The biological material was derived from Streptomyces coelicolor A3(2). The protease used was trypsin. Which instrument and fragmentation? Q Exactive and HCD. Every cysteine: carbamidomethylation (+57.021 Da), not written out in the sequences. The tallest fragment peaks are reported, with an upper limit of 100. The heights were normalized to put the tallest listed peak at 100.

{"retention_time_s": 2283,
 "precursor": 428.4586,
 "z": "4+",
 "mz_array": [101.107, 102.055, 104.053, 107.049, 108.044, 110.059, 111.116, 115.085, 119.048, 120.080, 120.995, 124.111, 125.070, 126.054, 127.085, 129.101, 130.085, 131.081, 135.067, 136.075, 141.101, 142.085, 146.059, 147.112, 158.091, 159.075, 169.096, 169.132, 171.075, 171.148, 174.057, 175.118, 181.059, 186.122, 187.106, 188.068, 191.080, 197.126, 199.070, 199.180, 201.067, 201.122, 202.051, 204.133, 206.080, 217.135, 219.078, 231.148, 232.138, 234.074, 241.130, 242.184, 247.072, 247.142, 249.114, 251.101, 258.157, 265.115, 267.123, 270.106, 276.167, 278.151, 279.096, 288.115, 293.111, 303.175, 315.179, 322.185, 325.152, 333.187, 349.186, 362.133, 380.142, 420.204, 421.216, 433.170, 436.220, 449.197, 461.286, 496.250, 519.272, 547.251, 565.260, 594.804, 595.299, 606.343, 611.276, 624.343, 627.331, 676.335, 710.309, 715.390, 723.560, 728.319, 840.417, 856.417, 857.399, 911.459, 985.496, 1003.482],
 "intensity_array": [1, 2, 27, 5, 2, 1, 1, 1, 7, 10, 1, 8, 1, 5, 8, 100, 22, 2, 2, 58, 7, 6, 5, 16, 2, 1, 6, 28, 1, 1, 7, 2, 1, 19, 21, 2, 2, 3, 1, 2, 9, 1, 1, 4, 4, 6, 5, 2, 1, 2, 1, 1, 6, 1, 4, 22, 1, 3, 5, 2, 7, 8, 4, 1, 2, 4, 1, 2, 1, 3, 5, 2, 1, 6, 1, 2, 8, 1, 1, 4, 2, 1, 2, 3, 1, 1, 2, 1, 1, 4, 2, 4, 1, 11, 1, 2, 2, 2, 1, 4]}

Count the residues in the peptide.
14 residues long.

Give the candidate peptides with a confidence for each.
LMDYGKFKYESAMK (prob. 0.99)

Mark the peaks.
immonium K: 101.107
immonium E: 102.055
immonium M: 104.053
immonium F: 120.080
y1-H2O: 129.101
y1-NH3: 130.085
immonium Y: 136.075
y1: 147.112
a2: 217.135
internal ESA-H2O: 270.106
y2: 278.151
internal ESA: 288.115
internal GKF: 333.187
y3: 349.186
internal YES-H2O: 362.133
internal YES: 380.142
y4: 436.220
internal GKFK: 461.286
internal YGKF: 496.250
y5-H2O: 547.251
y5: 565.260
y10++: 594.804
y11++: 676.335
y6-H2O: 710.309
y6: 728.319
y7: 856.417
y8: 1003.482

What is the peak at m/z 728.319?
Ion y6 is the peak at m/z 728.319: the last 6 residues (YESAMK), charge 1+.

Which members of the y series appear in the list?
y1, y2, y3, y4, y5, y6, y7, y8, y10 and y11.

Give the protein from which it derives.
Translation initiation factor IF-3 (infC, O88060), residues 59 to 72.